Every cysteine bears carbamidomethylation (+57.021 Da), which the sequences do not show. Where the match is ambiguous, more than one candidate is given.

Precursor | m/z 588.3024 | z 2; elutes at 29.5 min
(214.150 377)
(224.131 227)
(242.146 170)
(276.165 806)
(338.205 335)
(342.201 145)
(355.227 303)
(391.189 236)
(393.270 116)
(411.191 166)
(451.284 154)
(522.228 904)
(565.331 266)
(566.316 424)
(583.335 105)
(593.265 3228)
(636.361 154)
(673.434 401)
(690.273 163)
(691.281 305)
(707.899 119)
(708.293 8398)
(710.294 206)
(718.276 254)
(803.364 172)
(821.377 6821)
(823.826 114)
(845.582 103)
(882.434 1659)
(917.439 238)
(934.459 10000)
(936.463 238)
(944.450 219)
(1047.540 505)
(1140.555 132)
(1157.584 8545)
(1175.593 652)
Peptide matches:
#1 QILLDAMDTR (0.99)
Theoretical neutral mass: 1174.6016 Da
Share of listed intensity explained: 77%
Source protein: Actin cytoskeleton-regulatory complex protein PAN1 (PDIGIT_LOCUS14831, A0A9W4XWY8)
Protein positions: 620-629
Measured neutral mass: 1174.590 Da
Stretches of unproven order: T9-R10
Peak labels:
276.17 y2
391.19 y3
522.23 y4
593.27 y5
708.29 y6
821.38 y7
411.19 y7^2
934.46 y8
1047.54 y9
242.15 b2
355.23 b3
583.34 b5
690.27 y6-H2O
803.36 y7-H2O
917.44 y8-NH3
338.21 b3-NH3
451.28 b4-NH3
565.33 b5-H2O
566.32 b5-NH3
636.36 b6-H2O
882.43 b8-H2O
214.15 a2
1175.59 parent
342.20 LLD internal

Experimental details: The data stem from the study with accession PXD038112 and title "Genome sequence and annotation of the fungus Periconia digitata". The sample is from Periconia digitata. Recorded for this sample: strain: Y3 (CNCM I-4278); material: mycelium. Proteins were digested with trypsin. The measurements were made on timsTOF Pro.